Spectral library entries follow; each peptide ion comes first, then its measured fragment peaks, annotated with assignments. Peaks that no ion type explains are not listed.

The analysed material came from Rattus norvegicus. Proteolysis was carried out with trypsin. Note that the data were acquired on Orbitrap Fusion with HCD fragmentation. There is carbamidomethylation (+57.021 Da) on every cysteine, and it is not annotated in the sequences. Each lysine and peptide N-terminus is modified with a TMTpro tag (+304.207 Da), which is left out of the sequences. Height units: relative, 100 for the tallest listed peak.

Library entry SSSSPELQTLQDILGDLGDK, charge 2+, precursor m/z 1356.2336
305.2141 30 intact tag
357.1770 17 LQD internal
392.2466 30 b1
451.3198 100 y1
566.3102 49 b3
566.3465 20 y2
623.3676 88 y3
625.3483 37 a4
653.3426 40 b4
736.4525 56 y4
851.4794 32 y5
879.4376 56 b6
908.5017 47 y6
964.5235 21 a7
992.5190 31 b7
1021.5822 51 y7
1120.5786 44 b8
1134.6661 20 y8
Posterior probability: 99%

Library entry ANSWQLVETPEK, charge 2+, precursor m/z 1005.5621
159.0915 4 imm. W
199.1074 4 TP internal
227.1023 6 PE internal
305.2142 30 intact tag
315.1447 5 WQ internal
348.2564 12 a1
376.2513 32 b1
388.1615 3 NSW internal
451.3196 59 y1
462.2993 6 a2
490.2941 29 b2
516.2198 2 NSWQ internal
549.3309 7 a3
559.3160 5 b3-H2O
577.3261 34 b3
580.3619 6 y2
659.4045 5 y3-H2O
677.4147 100 y3
717.3976 2 y9^2
735.4103 21 a4
745.3944 6 b4-H2O
760.4535 3 y4-H2O
763.4050 25 b4
778.4624 36 y4
863.4690 12 a5
873.4546 3 b5-H2O
874.4358 3 b5-NH3
889.4949 8 y5-H2O
891.4637 49 b5
907.5044 23 y5
986.5363 3 b6-H2O
996.5533 4 precursor-H2O^2
1085.5999 3 b7-H2O
1103.6155 32 b7
1119.6566 12 y7
1215.6351 3 b8-NH3
1230.6896 2 y8-NH3
1232.6581 23 b8
1247.7152 3 y8
1315.6981 2 b9-H2O
1316.6848 5 b9-NH3
1333.7067 11 b9
Posterior probability: 99%

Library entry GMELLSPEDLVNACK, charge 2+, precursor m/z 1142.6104
227.1026 4 PE internal
305.2142 33 intact tag
334.2405 4 a1
342.1293 22 PED internal
362.2356 27 b1
374.1737 2 MEL internal
427.2187 6 LSPE internal
429.1612 6 SPED internal
451.3196 60 y1
455.2133 8 PEDL internal
465.2811 12 a2
493.2761 29 b2
554.2815 5 PEDLV internal
594.3235 21 a3
611.3502 51 y2
618.3193 4 y8-NH3^2
622.3185 96 b3
668.3241 3 PEDLVN internal
682.3868 41 y3
707.4080 22 a4
735.4025 100 b4
779.4048 4 y4-NH3
796.4299 63 y4
820.4915 11 a5
848.4866 77 b5
878.4731 2 y5-NH3
895.4982 20 y5
907.5236 10 a6
917.5086 18 b6-H2O
935.5181 58 b6
1008.5818 17 y6
1123.6093 8 y7
1133.6093 3 precursor-H2O^2
1161.6139 5 b8
1252.6531 2 y8
1276.6394 19 b9
1332.6804 3 y9-NH3
1349.7039 31 y9
1361.7312 2 a10
1389.7227 7 b10
1418.7256 2 y10-H2O
1419.7134 2 y10-NH3
1436.7382 13 y10
1488.7905 6 b11
1549.8197 4 y11
1602.8361 3 b12
1673.8699 3 b13
Posterior probability: 99%

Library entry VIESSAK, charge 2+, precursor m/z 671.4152
305.2143 62 intact tag
376.2877 55 a1
404.2826 100 b1
451.3195 70 y1
517.3664 38 b2
522.3566 20 y2
609.3886 19 y3
618.4138 7 a3
646.4085 46 b3
696.4201 45 y4
733.4446 7 b4
792.4809 5 a5
802.4608 11 b5-H2O
820.4715 19 b5
825.4617 21 y5
873.4989 8 b6-H2O
891.5095 13 b6
938.5461 34 y6
Posterior probability: 99%

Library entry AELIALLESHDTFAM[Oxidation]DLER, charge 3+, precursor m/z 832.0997
120.0810 11 imm. F
158.0925 4 y1-NH3
175.1192 24 y1
185.1283 3 IA internal
197.1034 8 SH-CO internal
199.1806 7 LI-CO internal
215.1391 3 EL-CO internal
225.0984 13 SH internal
227.1758 4 LI internal
243.1342 9 EL internal
253.0933 16 HD internal
304.1616 3 y2
305.2145 12 intact tag
340.1253 9 SHD internal
348.2567 19 a1
354.1411 5 ESH internal
376.2517 15 b1
417.2458 44 y3
427.2552 3 ELIA internal
469.1684 4 ESHD internal
505.2941 31 b2
515.2450 3 y4-NH3
532.2726 8 y4
590.3832 7 a3
615.3098 8 y5-CH4SO
618.3779 100 b3
679.3086 4 y5
686.3464 12 y6-CH4SO
703.4661 5 a4
731.4621 50 b4
748.9170 10 b11^2
749.4180 12 b11^2 iso1
750.3449 4 y6
790.4348 7 b12-H2O^2
799.4384 4 b12^2
799.9421 6 b12^2 iso1
802.4990 99 b5
908.4953 4 b14^2
915.5820 35 b6
934.4617 36 y8-CH4SO
998.4608 11 y8
1028.6647 9 b7
1049.4882 37 y9-CH4SO
1113.4861 11 y9
1157.7069 4 b8
1186.5461 11 y10-CH4SO
1244.7378 3 b9
1250.5400 3 y10
1273.5769 14 y11-CH4SO
1337.5776 3 y11
1402.6204 10 y12-CH4SO
1515.7052 11 y13-CH4SO
1628.7893 4 y14-CH4SO
1699.8219 4 y15-CH4SO
Posterior probability: 99%

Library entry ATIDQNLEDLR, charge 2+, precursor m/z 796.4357
158.0925 5 y1-NH3
175.1191 22 y1
201.1234 3 ID-CO internal
229.1182 2 ID internal
243.1090 2 QN internal
244.0929 3 DQ internal
271.1766 6 y2-NH3
288.2032 100 y2
305.2147 17 intact tag
348.2567 9 a1
358.1357 1 DQN internal
358.1609 1 LED internal
376.2518 15 b1
386.2034 2 y3-NH3
403.2301 8 y3
459.2891 1 b2-H2O
471.2202 1 IDQN internal
477.2993 9 b2
532.2745 2 y4
562.3878 2 a3
572.3745 1 b3-H2O
590.3835 8 b3
645.3572 3 y5
705.4103 14 b4
742.3724 2 y6-NH3
759.3990 2 y6
787.4323 2 precursor-H2O^2
787.9254 2 precursor-NH3^2
833.4688 5 b5
869.4465 4 y7-H2O
870.4326 5 y7-NH3
887.4583 29 y7
947.5117 6 b6
1002.4852 4 y8
1115.5684 2 y9
1189.6367 1 b8
1216.6160 4 y10
1304.6644 6 b9
Posterior probability: 99%